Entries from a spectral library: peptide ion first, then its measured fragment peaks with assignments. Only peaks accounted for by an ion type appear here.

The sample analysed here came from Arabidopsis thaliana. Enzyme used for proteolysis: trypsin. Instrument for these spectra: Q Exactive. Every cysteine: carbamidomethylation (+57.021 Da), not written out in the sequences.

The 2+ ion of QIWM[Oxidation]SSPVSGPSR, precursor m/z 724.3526
    411.198 <32> <b(3)-NH3>
    416.233 <16> <y(4)>
    503.254 <20> <y(5)>
    699.378 <98> <y(7)>
    715.353 <100> <p-H2O++>
    786.416 <27> <y(8)>
    873.451 <85> <y(9)>
    956.475 <22> <y(10)-CH4SO>
    1020.478 <48> <y(10)>
    1142.559 <71> <y(11)-CH4SO>
    1206.551 <48> <y(11)>
Match confidence: 99%